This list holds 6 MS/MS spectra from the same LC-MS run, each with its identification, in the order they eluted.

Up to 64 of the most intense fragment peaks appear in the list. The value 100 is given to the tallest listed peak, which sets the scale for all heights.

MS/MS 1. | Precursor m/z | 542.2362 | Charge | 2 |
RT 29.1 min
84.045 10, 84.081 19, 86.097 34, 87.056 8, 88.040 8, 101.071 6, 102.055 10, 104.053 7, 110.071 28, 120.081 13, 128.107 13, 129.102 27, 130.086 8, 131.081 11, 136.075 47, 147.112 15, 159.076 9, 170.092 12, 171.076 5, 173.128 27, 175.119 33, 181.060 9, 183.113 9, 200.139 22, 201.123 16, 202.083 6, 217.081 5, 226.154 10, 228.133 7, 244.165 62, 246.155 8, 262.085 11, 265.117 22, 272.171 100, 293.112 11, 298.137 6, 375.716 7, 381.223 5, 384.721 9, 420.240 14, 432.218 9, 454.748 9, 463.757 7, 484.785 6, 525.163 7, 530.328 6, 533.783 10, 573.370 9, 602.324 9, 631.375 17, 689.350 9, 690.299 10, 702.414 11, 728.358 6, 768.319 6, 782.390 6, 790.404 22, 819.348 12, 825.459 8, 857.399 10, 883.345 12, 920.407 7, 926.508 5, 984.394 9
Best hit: VTDFM[Oxidation]DDPK [secure, 99%]
Chemical formula: C46H70N10O18S
Error: -1.1 ppm
Matched intensity: 30%
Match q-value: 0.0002
Taxon: Mus musculus
Annotated peaks:
y1	147.112
y2	244.165
y6	768.319
y7	883.345
y8	984.394
b2	201.123
y1-H2O	129.102
y1-NH3	130.086
y2-H2O	226.154
y7-CH4SO	819.348
b2-H2O	183.113
b3-H2O	298.137
a2	173.128
internal DFM[Oxidation]D	525.163
imm(K-NH3)	84.081
imm(D)	88.040
imm(M)	104.053
imm(F)	120.081
Probably co-isolated: SATGHTLLER [z=2] - b2 159.076, y1 175.119, y4 530.328, y5 631.375, y7 825.459, y8 926.508

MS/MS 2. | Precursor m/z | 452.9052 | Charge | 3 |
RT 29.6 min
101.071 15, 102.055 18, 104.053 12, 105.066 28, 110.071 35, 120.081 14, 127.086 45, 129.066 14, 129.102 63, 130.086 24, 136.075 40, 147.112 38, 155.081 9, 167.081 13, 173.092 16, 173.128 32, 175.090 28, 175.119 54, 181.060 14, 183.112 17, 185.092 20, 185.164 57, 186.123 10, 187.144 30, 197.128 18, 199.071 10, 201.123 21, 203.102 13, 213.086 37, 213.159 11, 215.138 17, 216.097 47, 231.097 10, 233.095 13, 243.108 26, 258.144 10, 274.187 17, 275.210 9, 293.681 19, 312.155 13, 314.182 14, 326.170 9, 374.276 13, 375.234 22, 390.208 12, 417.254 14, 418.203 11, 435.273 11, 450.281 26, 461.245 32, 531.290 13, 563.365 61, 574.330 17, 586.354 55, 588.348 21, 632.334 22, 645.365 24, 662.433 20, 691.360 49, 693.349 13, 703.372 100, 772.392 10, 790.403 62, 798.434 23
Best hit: SQITEPDPDVKK [secure, 99%]
Chemical formula: C58H97N15O22
Error: +0.4 ppm
Matched intensity: 22%
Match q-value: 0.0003
Taxon: Mus musculus
Annotated peaks:
y1	147.112
y2	275.210
y3	374.276
y5	586.354
y5^2	293.681
y7	798.434
b2	216.097
y1-H2O	129.102
y1-NH3	130.086
b2-NH3	199.071
b3-NH3	312.155
imm(Q)	101.071
imm(E)	102.055

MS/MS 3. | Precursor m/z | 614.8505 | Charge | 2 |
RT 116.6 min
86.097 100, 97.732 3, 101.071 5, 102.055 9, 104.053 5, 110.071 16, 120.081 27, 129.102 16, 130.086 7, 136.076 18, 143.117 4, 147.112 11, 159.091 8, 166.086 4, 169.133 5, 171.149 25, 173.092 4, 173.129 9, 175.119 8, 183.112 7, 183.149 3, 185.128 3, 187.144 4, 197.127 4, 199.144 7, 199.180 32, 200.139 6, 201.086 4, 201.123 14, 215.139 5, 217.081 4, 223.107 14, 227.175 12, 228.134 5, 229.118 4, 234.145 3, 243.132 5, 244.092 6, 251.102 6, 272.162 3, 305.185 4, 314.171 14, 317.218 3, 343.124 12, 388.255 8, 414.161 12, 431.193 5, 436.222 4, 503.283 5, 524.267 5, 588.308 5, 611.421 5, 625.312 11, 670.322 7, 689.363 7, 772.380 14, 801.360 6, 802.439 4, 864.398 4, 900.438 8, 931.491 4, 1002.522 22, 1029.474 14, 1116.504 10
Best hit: IIAELWDAGIK [secure, 99%]
Chemical formula: C58H93N13O16
Error: +0.1 ppm
Matched intensity: 43%
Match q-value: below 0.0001
Taxon: Mus musculus
Annotated peaks:
y1	147.112
y3	317.218
y4	388.255
y5	503.283
y6	689.363
y7	802.439
y8	931.491
y9	1002.522
b2	227.175
y1-H2O	129.102
y1-NH3	130.086
a2	199.180
internal DAG	244.092
internal IAE	314.171
imm(L/I)	86.097
imm(E)	102.055
imm(W)	159.091

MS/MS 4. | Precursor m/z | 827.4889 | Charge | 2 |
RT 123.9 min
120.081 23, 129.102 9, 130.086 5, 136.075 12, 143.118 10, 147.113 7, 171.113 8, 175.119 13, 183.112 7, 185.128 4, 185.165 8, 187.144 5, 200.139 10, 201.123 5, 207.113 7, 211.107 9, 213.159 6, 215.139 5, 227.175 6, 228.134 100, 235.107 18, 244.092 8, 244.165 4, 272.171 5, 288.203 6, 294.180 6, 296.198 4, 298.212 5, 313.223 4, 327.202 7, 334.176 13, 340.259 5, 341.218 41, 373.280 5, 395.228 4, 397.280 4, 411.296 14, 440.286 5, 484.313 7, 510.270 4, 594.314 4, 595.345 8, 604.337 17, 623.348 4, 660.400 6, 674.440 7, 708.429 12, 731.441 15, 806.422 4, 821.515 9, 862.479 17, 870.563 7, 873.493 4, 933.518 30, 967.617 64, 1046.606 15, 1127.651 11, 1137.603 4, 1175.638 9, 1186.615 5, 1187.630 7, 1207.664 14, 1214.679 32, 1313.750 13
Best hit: LNIVSC[Carbamidomethyl]PPVTTVLIK [probable, 90%]
Chemical formula: C75H132N18O21S
Error: +5.9 ppm
Matched intensity: 52%
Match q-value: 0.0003
Taxon: Mus musculus
Annotated peaks:
y1	147.113
y3	373.280
y6	674.440
y8	870.563
y9	967.617
y9^2	484.313
y10	1127.651
y11	1214.679
y12	1313.750
b2	228.134
b3	341.218
b4	440.286
y1-H2O	129.102
y1-NH3	130.086
b2-NH3	211.107
a2	200.139
a3	313.223
internal VT-H2O	183.112
internal IV-CO	185.165
internal VT	201.123
internal IV	213.159
internal LI	227.175
internal PPV	294.180
internal NIV	327.202
internal PPVT	395.228
internal PPVTTV	595.345
Probably co-isolated: FSNEEIAMATVTALR [z=2] - y1 175.119, b2 235.107, y2 288.203, y6 660.400, y7 731.441, y8 862.479, y9 933.518, y10 1046.606, y11 1175.638

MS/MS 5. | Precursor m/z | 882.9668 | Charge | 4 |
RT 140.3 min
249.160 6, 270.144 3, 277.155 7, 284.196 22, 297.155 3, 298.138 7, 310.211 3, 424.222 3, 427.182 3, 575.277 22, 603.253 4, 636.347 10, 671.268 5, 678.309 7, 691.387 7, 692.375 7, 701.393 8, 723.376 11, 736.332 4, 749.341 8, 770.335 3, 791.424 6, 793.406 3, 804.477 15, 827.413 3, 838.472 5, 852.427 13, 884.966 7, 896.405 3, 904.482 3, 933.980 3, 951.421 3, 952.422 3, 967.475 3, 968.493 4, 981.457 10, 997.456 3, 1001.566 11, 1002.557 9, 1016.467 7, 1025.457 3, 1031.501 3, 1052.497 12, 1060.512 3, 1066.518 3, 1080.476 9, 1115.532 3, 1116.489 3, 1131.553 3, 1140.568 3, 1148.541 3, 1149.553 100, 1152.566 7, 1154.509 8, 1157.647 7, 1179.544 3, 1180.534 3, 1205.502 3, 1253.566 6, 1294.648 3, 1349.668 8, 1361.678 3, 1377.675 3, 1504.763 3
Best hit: AVLITDGSVLKPDSDQQVSILTVPAEESGSFAVR [probable, 90%]
Chemical formula: C154H254N40O54
Error: +0.6 ppm
Matched intensity: 50%
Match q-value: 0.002
Taxon: Mus musculus
Annotated peaks:
y6	636.347
y7	723.376
y8	852.427
y9	981.457
y10	1052.497
y11	1149.553
y11^2	575.277
y13	1349.668
b3	284.196
b18^2	933.980
y11-H2O	1131.553
b9-H2O	838.472
b19-H2O^2	968.493
internal PAE	298.138
internal PAEE	427.182

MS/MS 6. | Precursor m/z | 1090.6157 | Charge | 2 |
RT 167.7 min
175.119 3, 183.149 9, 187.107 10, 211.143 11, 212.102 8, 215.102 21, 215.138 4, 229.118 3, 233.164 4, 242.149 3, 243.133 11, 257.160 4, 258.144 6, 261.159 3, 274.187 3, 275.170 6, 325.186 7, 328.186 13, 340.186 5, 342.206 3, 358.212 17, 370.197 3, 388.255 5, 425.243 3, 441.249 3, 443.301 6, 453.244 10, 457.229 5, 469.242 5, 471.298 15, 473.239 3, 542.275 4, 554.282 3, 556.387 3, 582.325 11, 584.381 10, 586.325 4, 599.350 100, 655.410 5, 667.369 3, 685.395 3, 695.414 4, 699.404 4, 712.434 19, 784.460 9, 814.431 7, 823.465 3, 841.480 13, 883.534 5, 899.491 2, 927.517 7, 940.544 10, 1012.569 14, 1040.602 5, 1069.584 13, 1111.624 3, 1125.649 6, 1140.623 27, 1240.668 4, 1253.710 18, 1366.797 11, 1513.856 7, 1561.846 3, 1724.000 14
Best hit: DVIEPLFLLAEVEIPNIQK [secure, 99%]
Chemical formula: C102H166N22O30
Error: +1.3 ppm
Matched intensity: 83%
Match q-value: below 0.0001
Taxon: Mus musculus
Annotated peaks:
y2	275.170
y3	388.255
y5	599.350
y6	712.434
y7	841.480
y8	940.544
y9	1069.584
y10	1140.623
y11	1253.710
y12	1366.797
y13	1513.856
y15	1724.000
b2	215.102
b3	328.186
b4	457.229
b5	554.282
b6	667.369
b7	814.431
b8	927.517
b9	1040.602
b11	1240.668
y2-H2O	257.160
y2-NH3	258.144
y5-NH3	582.325
y6-NH3	695.414
y7-H2O	823.465
a2	187.107
internal PL-CO	183.149
internal PL	211.143
internal PN	212.102
internal IE-CO	215.138
internal EV	229.118
internal LF-CO	233.164
internal IQ	242.149
internal IE	243.133
internal LF	261.159
internal IPN	325.186
internal IEP	340.186
internal PLF	358.212
internal PNIQ	453.244
internal PLFL	471.298
internal PLFLL	584.381

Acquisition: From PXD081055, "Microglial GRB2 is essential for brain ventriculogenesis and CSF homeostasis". Species sampled: Mus musculus. The sample: material: whole brain; genotype: wild type (Grb2 fl/fl control). Digested with trypsin. Fragmentation was carried out by HCD, with Q Exactive Plus as the instrument.